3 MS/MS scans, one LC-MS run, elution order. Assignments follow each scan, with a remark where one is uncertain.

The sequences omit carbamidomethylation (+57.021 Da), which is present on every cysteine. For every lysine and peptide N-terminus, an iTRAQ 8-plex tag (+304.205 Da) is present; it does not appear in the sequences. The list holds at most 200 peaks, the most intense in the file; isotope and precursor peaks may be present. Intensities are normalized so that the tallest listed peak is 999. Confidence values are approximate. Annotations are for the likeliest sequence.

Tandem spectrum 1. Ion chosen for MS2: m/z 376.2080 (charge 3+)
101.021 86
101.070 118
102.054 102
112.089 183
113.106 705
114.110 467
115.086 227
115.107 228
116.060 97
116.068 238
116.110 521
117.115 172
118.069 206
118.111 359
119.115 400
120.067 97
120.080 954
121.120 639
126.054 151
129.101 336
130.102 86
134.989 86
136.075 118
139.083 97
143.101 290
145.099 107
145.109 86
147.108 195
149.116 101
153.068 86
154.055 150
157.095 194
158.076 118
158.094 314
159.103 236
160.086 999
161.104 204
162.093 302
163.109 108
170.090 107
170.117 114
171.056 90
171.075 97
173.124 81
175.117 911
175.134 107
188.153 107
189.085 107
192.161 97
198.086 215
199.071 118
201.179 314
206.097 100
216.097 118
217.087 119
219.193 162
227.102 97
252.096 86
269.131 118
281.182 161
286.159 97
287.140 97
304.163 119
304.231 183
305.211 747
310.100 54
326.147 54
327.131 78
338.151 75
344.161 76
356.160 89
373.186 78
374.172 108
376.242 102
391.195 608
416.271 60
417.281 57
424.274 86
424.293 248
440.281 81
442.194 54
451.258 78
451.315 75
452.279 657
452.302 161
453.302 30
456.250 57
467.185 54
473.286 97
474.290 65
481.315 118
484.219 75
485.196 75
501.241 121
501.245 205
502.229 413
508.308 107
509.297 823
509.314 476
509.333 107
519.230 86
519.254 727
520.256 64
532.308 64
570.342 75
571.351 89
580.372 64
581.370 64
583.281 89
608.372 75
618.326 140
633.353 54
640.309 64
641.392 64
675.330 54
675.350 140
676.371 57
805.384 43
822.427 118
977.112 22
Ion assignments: y1 +R (175.117) | y2 +E (304.163) | y3 +S (391.195) | y4 +Q (519.254) | y5 +V (618.326) | y6 +G (675.350) | b1 +F (452.279) | b2 +G (509.297) | b3 +V (608.372) | y1-NH3 (158.094) | y2-NH3 (287.140) | y3-H2O (373.186) | y3-NH3 (374.172) | y4-H2O (501.241) | y4-NH3 (502.229) | a1 (424.293) | a2 (481.315) | a3 (580.372) | imm. Q (101.070) | imm. E (102.054) | imm. R-NH3 (112.089) | intact tag (305.211) | tag reporter (113.106) | tag reporter (114.110) | tag reporter (115.107) | tag reporter (116.110) | tag reporter (117.115) | tag reporter (118.111) | tag reporter (119.115) | tag reporter (121.120) | y4 13C (520.256)
ID: FGVQSER
Certainty: 90%
Other contenders: -
Molecular formula: C42[13C]7H79N14[15N]O15 | Monoisotopic mass: 1125.6085 Da | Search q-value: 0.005 | Precursor neutral mass: 1125.602 Da | Residues whose order the peaks leave open: none

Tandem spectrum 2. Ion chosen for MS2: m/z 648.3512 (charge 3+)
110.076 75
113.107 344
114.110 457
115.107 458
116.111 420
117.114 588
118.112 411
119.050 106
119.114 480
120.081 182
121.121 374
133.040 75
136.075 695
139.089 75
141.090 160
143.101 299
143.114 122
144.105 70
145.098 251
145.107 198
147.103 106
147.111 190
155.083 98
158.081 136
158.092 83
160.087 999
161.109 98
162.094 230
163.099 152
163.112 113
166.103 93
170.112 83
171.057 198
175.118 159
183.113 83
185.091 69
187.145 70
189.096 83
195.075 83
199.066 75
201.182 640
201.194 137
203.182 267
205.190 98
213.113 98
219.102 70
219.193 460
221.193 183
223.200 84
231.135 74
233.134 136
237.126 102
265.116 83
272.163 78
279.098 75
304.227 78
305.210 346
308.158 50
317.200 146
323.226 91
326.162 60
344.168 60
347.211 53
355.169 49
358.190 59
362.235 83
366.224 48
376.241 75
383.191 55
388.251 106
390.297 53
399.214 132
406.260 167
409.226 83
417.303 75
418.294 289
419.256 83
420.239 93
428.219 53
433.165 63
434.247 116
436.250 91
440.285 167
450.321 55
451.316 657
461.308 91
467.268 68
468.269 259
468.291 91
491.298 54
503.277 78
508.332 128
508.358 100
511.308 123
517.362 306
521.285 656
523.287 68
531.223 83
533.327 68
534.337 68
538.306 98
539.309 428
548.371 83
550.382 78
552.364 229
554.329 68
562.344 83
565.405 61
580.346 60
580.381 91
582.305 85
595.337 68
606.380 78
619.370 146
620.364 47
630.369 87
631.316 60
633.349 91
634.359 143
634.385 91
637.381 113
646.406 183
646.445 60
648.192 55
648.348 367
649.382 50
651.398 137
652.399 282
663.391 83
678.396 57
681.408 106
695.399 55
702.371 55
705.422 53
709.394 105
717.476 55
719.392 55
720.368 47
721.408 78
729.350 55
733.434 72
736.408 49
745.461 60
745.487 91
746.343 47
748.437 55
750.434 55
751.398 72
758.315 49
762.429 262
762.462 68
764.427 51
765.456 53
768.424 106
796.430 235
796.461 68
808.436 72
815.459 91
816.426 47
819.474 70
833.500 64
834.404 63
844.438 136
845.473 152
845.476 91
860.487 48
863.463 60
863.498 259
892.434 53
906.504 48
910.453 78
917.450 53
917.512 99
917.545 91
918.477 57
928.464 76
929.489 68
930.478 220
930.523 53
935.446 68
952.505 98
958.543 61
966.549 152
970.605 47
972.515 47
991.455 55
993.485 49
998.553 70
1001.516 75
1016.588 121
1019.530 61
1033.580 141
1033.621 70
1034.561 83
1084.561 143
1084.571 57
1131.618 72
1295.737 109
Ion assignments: y1 +K (451.316) | y2 +G (508.332) | y3 +E (637.381) | y4 +M (768.424) | y5 +C (928.464) | y7 +GV (1084.561) | b1 +I (418.294) | b2 +V (517.362) | b3 +E (646.406) | b4 +V (745.487) | y3-H2O (619.370) | y3-NH3 (620.364) | y4-NH3 (751.398) | y5-H2O (910.453) | a1 (390.297) | a4 (717.476) | intact tag (305.210) | tag reporter (113.107) | tag reporter (114.110) | tag reporter (115.107) | tag reporter (116.111) | tag reporter (117.114) | tag reporter (118.112) | tag reporter (119.114) | tag reporter (121.121)
ID: IVEVNGVCMEGK
Certainty: 90%
Other contenders: -
Molecular formula: C69[13C]14H143N21[15N]2O25S2 | Monoisotopic mass: 1942.0477 Da | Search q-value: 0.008 | Precursor neutral mass: 1942.032 Da | Residues whose order the peaks leave open: G6-V7

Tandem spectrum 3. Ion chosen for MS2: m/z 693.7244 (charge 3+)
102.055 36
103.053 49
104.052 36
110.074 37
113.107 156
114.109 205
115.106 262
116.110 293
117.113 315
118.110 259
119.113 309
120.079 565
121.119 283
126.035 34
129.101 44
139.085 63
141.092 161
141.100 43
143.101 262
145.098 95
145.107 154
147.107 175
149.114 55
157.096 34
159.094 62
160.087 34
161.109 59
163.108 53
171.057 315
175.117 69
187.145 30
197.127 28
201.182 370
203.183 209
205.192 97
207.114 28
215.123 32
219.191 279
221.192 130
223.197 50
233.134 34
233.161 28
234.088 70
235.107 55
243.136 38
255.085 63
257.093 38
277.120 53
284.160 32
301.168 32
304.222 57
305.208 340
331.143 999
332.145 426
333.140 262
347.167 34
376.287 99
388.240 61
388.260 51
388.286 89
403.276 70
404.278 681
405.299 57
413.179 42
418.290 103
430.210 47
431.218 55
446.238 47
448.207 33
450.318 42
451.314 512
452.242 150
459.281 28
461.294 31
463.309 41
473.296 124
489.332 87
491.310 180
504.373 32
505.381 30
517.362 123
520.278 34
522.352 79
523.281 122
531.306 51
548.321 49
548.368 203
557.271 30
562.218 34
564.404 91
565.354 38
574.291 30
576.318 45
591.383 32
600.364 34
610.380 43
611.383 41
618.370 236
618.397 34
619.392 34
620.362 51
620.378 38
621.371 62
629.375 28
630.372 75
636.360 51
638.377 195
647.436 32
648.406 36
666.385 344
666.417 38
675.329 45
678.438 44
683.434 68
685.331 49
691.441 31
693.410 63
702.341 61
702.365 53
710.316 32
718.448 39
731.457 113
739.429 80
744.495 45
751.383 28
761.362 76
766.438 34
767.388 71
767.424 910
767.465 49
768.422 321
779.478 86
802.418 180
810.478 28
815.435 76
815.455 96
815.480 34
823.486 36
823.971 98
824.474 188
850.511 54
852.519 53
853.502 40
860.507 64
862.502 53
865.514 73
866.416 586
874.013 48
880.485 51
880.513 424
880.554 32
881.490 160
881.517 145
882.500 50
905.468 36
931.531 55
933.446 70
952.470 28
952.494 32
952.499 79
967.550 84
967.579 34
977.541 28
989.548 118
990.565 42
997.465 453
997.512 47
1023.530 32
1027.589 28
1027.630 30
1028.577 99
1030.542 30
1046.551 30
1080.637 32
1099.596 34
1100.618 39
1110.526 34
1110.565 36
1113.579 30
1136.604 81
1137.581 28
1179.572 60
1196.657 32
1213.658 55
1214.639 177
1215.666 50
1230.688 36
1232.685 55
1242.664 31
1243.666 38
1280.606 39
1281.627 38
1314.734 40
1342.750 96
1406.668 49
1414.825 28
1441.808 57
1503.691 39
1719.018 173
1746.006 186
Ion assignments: none
ID: unassigned
Precursor neutral mass: 2078.151 Da

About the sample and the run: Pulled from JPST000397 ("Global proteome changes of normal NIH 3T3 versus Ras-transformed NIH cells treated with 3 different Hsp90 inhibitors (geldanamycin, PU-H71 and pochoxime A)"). The sample was obtained from Mus musculus. Conditions of this sample: material: cultured fibroblast cells; time: 24 h treatment; medium: DMEM with 10% fetal bovine serum; mixed in run: normal NIH-3T3 and Ras-transformed NIH-3T3 cells treated with vehicle (DMSO), geldanamycin, PU-H71 or pochoxime A. The proteins were cleaved with trypsin. Instrument | TripleTOF 5600.